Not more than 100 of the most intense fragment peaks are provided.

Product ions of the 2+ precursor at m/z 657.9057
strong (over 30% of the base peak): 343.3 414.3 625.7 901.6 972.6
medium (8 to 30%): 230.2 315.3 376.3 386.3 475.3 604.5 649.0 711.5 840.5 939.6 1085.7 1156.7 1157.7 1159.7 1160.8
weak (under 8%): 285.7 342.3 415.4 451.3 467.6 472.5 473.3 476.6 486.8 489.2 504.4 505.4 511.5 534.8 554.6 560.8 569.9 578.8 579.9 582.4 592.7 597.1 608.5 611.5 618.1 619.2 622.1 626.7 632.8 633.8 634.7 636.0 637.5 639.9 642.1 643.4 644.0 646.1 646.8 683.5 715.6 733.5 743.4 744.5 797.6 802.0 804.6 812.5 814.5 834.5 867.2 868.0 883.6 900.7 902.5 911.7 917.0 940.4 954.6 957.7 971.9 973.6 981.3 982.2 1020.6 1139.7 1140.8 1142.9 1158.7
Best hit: [TMT6plex]-LAPAEEVK[TMT6plex] (almost certain, 99%)
Modifications: a TMT 6/10/11-plex tag on the N-terminus and a TMT 6/10/11-plex tag on K8 | Calculated mass: 1313.7960 Da | Precursor mass error: +0.6 ppm | Intensity explained: 60% | Backbone bonds with an ion: 7 of 7 | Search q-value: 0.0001 | Species: Homo sapiens
Marked peaks:
376.3	y1
475.3	y2
604.5	y3
733.5	y4
804.6	y5
901.6	y6
451.3	y6 2+
972.6	y7
343.3	b1
414.3	b2
582.4	b4
711.5	b5
840.5	b6
939.6	b7
315.3	a1
386.3	a2
649.0	parent-H2O 2+
415.4	b2 iso1
902.5	y6 iso1
940.4	b7 iso1
973.6	y7 iso1

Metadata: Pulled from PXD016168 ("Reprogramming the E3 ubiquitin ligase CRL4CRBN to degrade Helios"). The sample was prepared from Homo sapiens. The study develops small-molecule molecular glues that reprogram the CRL4-CRBN E3 ligase to degrade the Treg transcription factor Helios. Global proteomics in Jurkat cells treated with DMSO (triplicate) or 1 µM of compound ALV1 or ALV2 for 4 hours assesses degradation selectivity, with all conditions multiplexed in one TMT 11-plex pool analysed as 24 fractions. The sample: run type: fraction series; strain: Jurkat; material: cells; health: T-cell acute lymphoblastic leukemia cell line; time: 4 hours; tmt channels: vehicle (DMSO) x3, ALV1 1 µM, ALV2 1 µM; fraction: 11. Proteolysis: trypsin. Measured on Orbitrap Fusion Lumos (CID). Expect fragment mass errors of up to 0.5 m/z.